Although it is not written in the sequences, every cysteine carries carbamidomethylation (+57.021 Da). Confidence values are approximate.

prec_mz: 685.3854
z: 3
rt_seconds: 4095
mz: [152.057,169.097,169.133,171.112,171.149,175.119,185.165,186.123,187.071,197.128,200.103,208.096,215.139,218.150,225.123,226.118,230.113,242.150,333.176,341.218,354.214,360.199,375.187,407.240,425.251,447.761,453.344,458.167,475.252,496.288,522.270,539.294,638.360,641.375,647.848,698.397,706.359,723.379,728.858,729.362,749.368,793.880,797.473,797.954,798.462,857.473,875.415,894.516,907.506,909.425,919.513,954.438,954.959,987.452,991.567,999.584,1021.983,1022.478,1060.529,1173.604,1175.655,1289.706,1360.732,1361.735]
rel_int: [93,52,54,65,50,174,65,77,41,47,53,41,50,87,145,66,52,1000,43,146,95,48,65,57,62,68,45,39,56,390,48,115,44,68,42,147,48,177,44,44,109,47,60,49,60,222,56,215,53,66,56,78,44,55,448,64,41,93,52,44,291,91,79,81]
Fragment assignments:
m/z 175.119: y1 +R
m/z 360.199: y3 +GQ
m/z 641.375: y6 +PAL
m/z 698.397: y7 +G
m/z 894.516: y9 +PV
m/z 447.761: y9²⁺
m/z 991.567: y10 +P
m/z 496.288: y10²⁺
m/z 1175.655: y12 +PS
m/z 1289.706: y13 +N
m/z 1360.732: y14 +A
m/z 857.473: y18²⁺
m/z 242.150: b2 +LQ
m/z 341.218: b3 +V
m/z 225.123: b2-NH3
m/z 169.097: PA internal
m/z 169.133: VP-CO internal
m/z 171.112: LG internal
m/z 186.123: GK internal
m/z 197.128: VP internal
m/z 226.118: PAG internal
m/z 354.214: PAGK internal
m/z 425.251: PAGKA internal
m/z 539.294: PAGKAN internal
m/z 1361.735: y14 iso1
Top candidate: LQVPAGKANPSPPVGPALGQR
ID confidence: very strong
Other contenders: none found
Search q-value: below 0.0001
Precursor neutral mass: 2053.134 Da

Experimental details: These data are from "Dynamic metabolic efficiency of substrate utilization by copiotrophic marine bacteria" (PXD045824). The study's record names Alteromonas macleodii and Ruegeria pomeroyi DSS-3. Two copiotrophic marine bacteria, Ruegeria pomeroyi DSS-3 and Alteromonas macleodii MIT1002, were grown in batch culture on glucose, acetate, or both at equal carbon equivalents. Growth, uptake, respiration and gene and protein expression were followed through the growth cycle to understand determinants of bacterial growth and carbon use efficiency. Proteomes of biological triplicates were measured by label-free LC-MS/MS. Experimental condition: strain: DSS-3; material: cells; medium: glucose + acetate. Digested with trypsin. MS instrument: Orbitrap Fusion.